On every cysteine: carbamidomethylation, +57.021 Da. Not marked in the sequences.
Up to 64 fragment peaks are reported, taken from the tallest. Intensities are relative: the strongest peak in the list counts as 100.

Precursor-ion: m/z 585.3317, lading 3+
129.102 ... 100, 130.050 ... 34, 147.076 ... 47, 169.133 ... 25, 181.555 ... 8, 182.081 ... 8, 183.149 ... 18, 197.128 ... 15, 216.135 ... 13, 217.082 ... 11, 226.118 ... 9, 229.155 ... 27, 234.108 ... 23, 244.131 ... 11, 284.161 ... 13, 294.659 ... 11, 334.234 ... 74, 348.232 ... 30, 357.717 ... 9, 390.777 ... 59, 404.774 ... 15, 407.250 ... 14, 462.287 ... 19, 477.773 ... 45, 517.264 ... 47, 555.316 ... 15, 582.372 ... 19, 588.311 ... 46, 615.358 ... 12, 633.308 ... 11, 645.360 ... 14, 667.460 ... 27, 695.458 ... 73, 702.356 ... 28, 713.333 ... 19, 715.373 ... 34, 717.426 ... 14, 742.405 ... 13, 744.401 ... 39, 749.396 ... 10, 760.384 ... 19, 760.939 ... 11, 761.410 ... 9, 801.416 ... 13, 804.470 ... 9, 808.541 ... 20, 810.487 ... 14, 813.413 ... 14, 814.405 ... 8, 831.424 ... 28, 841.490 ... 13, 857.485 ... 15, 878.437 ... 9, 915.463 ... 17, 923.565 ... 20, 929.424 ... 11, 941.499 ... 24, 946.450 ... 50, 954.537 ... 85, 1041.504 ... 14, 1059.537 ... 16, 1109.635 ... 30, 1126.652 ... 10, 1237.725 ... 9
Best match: IKRTPVIDADKPVSSQ
Match confidence: almost certain, 99%
Modified residues: none | Elemental formula: C76H132N22O25 | Precursor mass error: -0.1 ppm | Explained intensity: 41% | Organism: Homo sapiens | Measured neutral mass: 1752.973 Da | Termini: one end was not made by the enzyme | Residues whose order the peaks leave open: I1-V6, P12-V13
Annotation:
  147.076 y1+
  234.108 y2+
  517.264 y5+
  645.360 y6+
  760.384 y7+
  831.424 y8+
  946.450 y9+
  1059.537 y10+
  695.458 b6+
  348.232 b6++
  808.541 b7+
  404.774 b7++
  923.565 b8+
  462.287 b8++
  1109.635 b10+
  555.316 b10++
  1237.725 b11+
  717.426 b13++
  760.939 b14++
  804.470 b15++
  130.050 y1-NH3+
  217.082 y2-NH3+
  813.413 y8-H2O+
  814.405 y8-NH3+
  929.424 y9-NH3+
  667.460 a6+
  284.161 int. PVS

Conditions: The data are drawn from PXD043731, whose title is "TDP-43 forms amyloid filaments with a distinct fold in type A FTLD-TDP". The sample was prepared from Homo sapiens. Protease for the digest: chymotrypsin. Instrument = Orbitrap Eclipse; fragmentation = HCD.